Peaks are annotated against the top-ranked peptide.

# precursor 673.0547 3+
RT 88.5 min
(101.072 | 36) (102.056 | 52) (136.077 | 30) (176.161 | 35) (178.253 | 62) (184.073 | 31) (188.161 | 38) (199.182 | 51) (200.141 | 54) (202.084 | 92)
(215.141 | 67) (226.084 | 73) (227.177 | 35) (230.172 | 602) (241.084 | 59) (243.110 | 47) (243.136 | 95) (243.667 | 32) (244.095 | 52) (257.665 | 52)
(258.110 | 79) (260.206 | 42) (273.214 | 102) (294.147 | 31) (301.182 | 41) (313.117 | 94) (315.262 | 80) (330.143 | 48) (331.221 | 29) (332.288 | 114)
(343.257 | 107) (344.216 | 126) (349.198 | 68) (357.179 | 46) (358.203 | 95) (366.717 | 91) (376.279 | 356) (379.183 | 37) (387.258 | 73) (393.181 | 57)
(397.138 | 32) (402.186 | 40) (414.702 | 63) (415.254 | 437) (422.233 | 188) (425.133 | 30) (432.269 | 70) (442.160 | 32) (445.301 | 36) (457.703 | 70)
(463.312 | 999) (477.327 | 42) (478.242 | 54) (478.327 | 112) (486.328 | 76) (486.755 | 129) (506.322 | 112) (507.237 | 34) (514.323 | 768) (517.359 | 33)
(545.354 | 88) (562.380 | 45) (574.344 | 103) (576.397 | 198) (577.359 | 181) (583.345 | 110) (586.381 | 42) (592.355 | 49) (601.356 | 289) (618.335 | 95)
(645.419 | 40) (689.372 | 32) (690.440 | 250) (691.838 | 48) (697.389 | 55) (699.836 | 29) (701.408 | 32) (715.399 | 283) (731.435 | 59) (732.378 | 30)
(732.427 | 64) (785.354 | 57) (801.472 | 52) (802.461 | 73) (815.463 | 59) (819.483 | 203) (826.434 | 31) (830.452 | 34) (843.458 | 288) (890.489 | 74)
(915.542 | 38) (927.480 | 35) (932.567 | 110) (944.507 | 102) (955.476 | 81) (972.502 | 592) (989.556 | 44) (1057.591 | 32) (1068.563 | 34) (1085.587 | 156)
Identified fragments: y_1 376.28 | y_2 463.31 | y_3 576.40 | y_4 690.44 | y_5 819.48 | y_6 932.57 | b_1 344.22 | b_2 415.25 | b_3 514.32 | b_4 601.36 | b_5 715.40 | b_6 843.46 | b_7 972.50 | b_8 1085.59 | y_2-H2O 445.30 | y_5-H2O 801.47 | y_5-NH3 802.46 | y_6-NH3 915.54 | b_4-H2O 583.35 | b_5-H2O 697.39 | b_6-NH3 826.43 | b_7-NH3 955.48 | b_8-NH3 1068.56 | a_2 387.26 | a_3 486.33 | a_6 815.46 | a_7 944.51 | a_8 1057.59 | int SN-H2O 184.07 | int LL-CO 199.18 | int SN 202.08 | int EL-CO 215.14 | int EN-H2O 226.08 | int LL 227.18 | int NQ 243.11 | int EL 243.14 | int EN 244.10 | int QE 258.11 | int SNQ 330.14 | int LEN 357.18 | Imm-Q 101.07 | Imm-E 102.06 | tag ion 230.17
Call: [TMT6plex]-NAVSNQELLENISK[TMT6plex] (confidence 99%)
Source protein: Methyl-accepting chemotaxis sensory transducer (Dhaf_2177, B8FSK0) | Protein positions: 358-371 | Taxon: Desulfitobacterium hafniense | Stretches of unproven order: none

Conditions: Sampled organism(s): Desulfitobacterium hafniense DCB-2. The sample: strain: DCB-2; material: cells; extract: OFF-Gel peptide fraction; fraction: 02. The proteins had been digested by trypsin. Instrument = Orbitrap Fusion Lumos; fragmentation = HCD.